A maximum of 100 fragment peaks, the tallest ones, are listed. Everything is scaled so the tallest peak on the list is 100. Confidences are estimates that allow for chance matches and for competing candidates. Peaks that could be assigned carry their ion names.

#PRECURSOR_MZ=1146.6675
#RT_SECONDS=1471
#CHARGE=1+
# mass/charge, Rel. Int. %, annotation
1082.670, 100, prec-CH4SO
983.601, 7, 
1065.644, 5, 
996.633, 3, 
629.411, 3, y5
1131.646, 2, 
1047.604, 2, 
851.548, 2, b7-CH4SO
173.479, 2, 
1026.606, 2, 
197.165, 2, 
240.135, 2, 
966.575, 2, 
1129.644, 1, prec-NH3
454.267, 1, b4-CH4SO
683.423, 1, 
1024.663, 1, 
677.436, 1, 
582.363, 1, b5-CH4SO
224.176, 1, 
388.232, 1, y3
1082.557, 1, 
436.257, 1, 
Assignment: KIM(ox)EKIRNV
Assignment confidence: 90%
Molecular formula: C49H91N15O14S; Calculated monoisotopic mass: 1145.6591 Da; Precursor error: +1.0 ppm; Explained intensity: 76%; Cleavages seen: 2 of 8; Order not fixed by the main ion series: K1-E4, K5-I6, R7-V9

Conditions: The sample derives from Homo sapiens. Sample details: run type: fraction series; strain: SK-N-MC expressing HLA-A*02:01; material: cells; health: Ewing sarcoma; treatment: interferon gamma; dose: 100 IU/mL; time: 24 h; extract: HLA class I peptides (bb7.2 immunoprecipitation); fraction: 4. Keep in mind that nobody digested this sample with a protease before measuring it. Instrument used: Orbitrap Fusion. Fragmentation used: HCD.